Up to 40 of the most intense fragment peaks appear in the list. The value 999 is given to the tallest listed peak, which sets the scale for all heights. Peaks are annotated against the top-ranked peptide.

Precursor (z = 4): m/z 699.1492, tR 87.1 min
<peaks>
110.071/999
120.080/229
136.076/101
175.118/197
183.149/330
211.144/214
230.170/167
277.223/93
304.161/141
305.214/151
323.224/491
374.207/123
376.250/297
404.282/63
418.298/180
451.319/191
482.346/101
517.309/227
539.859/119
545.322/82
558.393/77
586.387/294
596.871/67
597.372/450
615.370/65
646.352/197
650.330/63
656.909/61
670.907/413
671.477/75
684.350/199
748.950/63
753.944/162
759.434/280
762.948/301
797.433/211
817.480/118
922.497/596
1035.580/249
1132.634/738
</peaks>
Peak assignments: 110.071 immonium H; 120.080 immonium F; 136.076 immonium Y; 175.118 y(1); 183.149 int PL-28; 211.144 int PL; 305.214 tag ion; 374.207 int PLY; 418.298 b(1); 482.346 b(3)^2; 517.309 y(5); 539.859 b(4)^2; 597.372 b(5)^2; 646.352 y(6); 670.907 b(6)^2; 753.944 b(8)-18^2; 759.434 y(7); 762.948 b(8)^2; 922.497 y(8); 1035.580 y(9); 1132.634 y(10)
Candidate sequences:
1) [TMTpro]-IIK[TMTpro]N[Deamidated]DFPSHPLYLEGALTR, probability 98%
Modified residues: a TMTpro tag on the N-terminus, a TMTpro tag on K3 and deamidation on N4; Calculated monoisotopic mass: 2792.5722 Da; Bonds covered: 13 of 18; Taxon: Homo sapiens; Measured neutral mass: 2792.568 Da; Stretches of unproven order: I2-K3, P7-S8, G15-T18

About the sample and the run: Taxonomy: Homo sapiens. The peptides result from digestion with trypsin. Instrument used: Orbitrap Exploris 480. Fragmentation used: HCD.